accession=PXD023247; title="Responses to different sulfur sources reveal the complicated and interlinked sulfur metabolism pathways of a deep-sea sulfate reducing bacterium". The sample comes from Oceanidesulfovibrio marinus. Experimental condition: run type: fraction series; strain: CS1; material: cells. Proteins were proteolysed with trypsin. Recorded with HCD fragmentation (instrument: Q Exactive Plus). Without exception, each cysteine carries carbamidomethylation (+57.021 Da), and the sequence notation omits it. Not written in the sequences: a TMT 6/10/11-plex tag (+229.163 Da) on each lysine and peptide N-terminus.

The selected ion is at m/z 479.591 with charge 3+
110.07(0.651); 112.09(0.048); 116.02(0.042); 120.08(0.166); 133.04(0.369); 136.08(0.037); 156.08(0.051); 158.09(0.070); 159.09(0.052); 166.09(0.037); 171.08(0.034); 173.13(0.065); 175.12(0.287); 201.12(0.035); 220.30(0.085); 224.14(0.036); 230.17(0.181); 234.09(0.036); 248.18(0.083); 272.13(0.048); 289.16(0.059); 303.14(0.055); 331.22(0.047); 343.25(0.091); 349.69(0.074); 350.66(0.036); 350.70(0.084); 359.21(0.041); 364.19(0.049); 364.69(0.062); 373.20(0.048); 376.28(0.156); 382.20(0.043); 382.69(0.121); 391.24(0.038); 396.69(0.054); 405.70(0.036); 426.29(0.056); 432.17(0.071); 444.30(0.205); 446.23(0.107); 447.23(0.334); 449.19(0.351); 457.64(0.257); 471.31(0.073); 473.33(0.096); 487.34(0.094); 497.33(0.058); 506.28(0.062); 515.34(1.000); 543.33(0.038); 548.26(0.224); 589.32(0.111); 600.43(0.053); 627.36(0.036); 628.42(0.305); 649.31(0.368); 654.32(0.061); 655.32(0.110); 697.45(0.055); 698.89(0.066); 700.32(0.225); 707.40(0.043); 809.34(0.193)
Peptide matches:
1. LTAICTVCNR, 0.99
Modifications: only the fixed ones
Intensity explained: 52%
Bonds covered: 9 of 9
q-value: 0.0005
From protein: Hydrogenase iron-sulfur subunit (DQK91_16365, A0A6P1ZGL7)
Neutral mass: 1435.751 Da
Order taken from the database: none
Annotation: 112.09 Imm-R-NH3, 133.04 Imm-C(cam), 158.09 y1-NH3, 173.13 int TV-CO, 175.12 y1, 201.12 int TV, 230.17 whole tag, 272.13 y2-NH3, 289.16 y2, 343.25 b1, 426.29 b2-H2O, 432.17 y3-NH3, 444.30 b2, 449.19 y3, 487.34 a3, 497.33 b3-H2O, 515.34 b3, 548.26 y4, 600.43 a4, 628.42 b4, 649.31 y5, 809.34 y6